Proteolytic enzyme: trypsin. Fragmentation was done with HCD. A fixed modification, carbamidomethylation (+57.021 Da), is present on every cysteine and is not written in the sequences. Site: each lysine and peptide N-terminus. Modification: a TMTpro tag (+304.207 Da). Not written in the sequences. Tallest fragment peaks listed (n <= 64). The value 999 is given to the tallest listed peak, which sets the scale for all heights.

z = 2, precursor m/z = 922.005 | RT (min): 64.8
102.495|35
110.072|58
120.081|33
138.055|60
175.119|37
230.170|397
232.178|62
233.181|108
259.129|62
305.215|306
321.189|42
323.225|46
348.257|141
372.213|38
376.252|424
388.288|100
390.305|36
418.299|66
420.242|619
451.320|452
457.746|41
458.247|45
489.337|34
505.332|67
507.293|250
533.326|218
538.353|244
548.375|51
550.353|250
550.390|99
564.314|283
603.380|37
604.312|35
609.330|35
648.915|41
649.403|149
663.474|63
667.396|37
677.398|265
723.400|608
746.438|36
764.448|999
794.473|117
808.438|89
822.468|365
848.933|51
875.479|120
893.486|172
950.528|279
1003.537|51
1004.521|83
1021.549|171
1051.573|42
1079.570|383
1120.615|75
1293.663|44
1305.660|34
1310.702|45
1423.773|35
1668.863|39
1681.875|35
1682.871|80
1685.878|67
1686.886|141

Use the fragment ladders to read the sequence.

With a charge of 2+, the precursor at m/z 922.005 amounts to 1841.995 Da as a neutral molecule.

y ladder, read from the C-terminal end, beginning with water plus a proton (19.018):
y1 451.320: +432.302 = K(+304.21)
y2 538.353: +87.033 = S
y3 667.396: +129.043 = E
y4 764.448: +97.052 = P
y5 893.486: +129.038 = E
y6 1021.549: +128.063 = Q
y7 1120.615: +99.066 = V
y8 1310.702: +190.087 = W(+3.99)
y9 1423.773: +113.071 = L/I
Last y ion to whole peptide (MH+): 419.23 = D with the terminal +304.21

Beginning at a proton (1.007), read the b ions from the N-terminus:
b1 420.242: +419.235 = D with the terminal +304.21
b2 533.326: +113.084 = L/I
b3 723.400: +190.074 = W(+3.99)
b4 822.468: +99.068 = V
b5 950.528: +128.060 = Q
b6 1079.570: +129.042 = E
b8 1305.660: +226.090 = a gap (could be E + P, in either order)
Interval from the last b ion to the full peptide (MH+ less H2O): 519.33 = a gap (could be K(+304.21) + S, in either order)

Matched peptide: DIW[+3.9949]VQEPESK. Calculated mass: 1842.002 Da. The ladders do not distinguish L from I.

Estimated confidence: probable
Peak identities:
* 764.448 = y4
* 420.242 = b1
* 723.400 = b3
* 451.320 = y1
* 1079.570 = b6
* 822.468 = b4
* 305.215 = intact tag
* 950.528 = b5
* 538.353 = y2
* 533.326 = b2
* 893.486 = y5
* 1021.549 = y6
* 875.479 = y5-H2O
* 794.473 = a4
* 1004.521 = y6-NH3
* 1120.615 = y7
* 505.332 = a2
* 1003.537 = y6-H2O
* 1310.702 = y8
* 1293.663 = y8-NH3
* 1051.573 = a6
* 667.396 = y3
* 746.438 = y4-H2O
* 1423.773 = y9
* 1305.660 = b8